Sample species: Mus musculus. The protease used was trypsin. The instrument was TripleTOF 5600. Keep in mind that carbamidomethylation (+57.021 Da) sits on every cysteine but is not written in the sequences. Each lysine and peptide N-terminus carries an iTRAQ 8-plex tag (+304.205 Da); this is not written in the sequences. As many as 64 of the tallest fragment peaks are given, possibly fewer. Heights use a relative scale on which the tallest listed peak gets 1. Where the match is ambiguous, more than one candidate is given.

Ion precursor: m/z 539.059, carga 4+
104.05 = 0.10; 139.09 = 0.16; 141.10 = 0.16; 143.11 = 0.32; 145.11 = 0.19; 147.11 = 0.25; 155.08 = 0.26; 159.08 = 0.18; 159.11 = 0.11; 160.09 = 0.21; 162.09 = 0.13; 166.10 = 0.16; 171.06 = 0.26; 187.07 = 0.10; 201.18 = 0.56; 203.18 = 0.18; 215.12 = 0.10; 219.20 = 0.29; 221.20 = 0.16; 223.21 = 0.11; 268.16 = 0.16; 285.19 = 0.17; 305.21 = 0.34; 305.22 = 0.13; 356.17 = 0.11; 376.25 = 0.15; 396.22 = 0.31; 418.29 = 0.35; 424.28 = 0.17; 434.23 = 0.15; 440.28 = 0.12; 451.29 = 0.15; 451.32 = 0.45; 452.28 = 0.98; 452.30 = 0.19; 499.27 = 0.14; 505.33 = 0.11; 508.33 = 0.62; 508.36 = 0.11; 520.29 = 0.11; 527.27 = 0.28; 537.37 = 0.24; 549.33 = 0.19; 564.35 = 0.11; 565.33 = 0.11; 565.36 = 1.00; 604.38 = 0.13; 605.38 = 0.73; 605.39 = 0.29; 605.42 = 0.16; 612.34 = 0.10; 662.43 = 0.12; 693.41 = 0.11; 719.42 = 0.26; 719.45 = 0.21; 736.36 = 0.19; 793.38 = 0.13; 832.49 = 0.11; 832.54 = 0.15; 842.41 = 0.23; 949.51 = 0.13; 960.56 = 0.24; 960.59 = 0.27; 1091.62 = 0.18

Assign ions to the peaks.
565.36 is b2; 452.28 is b1; 508.33 is y2; 451.32 is y1; 305.21 is cleaved tag; 396.22 is PGLQ internal; 605.39 is y3; 960.59 is b6; 537.37 is a2; 719.45 is b4; 1091.62 is b7; 424.28 is a1; 268.16 is IPG internal; 832.54 is b5; 949.51 is y7; 662.43 is b3; 104.05 is imm(M)

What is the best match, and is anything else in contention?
{"FIPGLQMLSDAAPGK": 0.99}

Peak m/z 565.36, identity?
The ion b2 accounts for m/z 565.36: the first 2 residues (FI), charge 1+.